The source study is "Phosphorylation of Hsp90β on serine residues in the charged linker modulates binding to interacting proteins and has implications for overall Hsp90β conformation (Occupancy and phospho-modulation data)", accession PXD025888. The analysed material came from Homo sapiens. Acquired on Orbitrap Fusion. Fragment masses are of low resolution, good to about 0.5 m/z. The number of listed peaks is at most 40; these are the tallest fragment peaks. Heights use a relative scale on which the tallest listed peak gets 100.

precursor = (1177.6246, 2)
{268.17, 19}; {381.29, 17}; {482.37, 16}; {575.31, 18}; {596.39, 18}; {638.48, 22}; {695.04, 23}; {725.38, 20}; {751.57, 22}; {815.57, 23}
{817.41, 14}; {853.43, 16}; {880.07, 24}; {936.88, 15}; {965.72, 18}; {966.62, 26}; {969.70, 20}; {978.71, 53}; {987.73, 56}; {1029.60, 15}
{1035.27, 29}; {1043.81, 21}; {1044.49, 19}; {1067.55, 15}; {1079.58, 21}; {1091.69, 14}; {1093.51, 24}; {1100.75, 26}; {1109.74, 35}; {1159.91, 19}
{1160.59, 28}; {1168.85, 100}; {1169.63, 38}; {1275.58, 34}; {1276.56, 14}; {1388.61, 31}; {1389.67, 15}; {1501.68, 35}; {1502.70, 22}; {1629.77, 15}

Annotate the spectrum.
[(268.17, "y2+"), (482.37, "y4+"), (596.39, "y5+"), (725.38, "y6+"), (853.43, "y7+"), (966.62, "y8+"), (1079.58, "y9+"), (1109.74, "y19++"), (575.31, "b5+"), (817.41, "b7+"), (1160.59, "b10+"), (1275.58, "b11+"), (638.48, "b11++"), (1388.61, "b12+"), (695.04, "b12++"), (1501.68, "b13+"), (751.57, "b13++"), (1629.77, "b14+"), (815.57, "b14++"), (880.07, "b15++"), (936.88, "b16++"), (381.29, "y3+ or b3+"), (978.71, "y17-H2O++ or b17-H2O++"), (987.73, "y17++ or b17++"), (1100.75, "b19++ or y19-H2O++"), (1168.85, "precursor-H2O++"), (1276.56, "b11+ isotope"), (1389.67, "b12+ isotope"), (1502.70, "b13+ isotope")]

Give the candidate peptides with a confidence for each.
K(+8)PFGHNQSQQDILQENTILK(+8) (prob. 99%)

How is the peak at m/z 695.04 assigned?
The signal at m/z 695.04 corresponds to b12++, namely the first 12 residues (KPFGHNQSQQDI), charge 2+.

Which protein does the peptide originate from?
Serine/threonine-protein kinase tousled-like 1 (TLK1, Q9UKI8), residues 672 to 691 (not unique: other genes encoding it, 1).

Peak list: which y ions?
y2, y4, y5, y6, y7, y8, y9 and y19.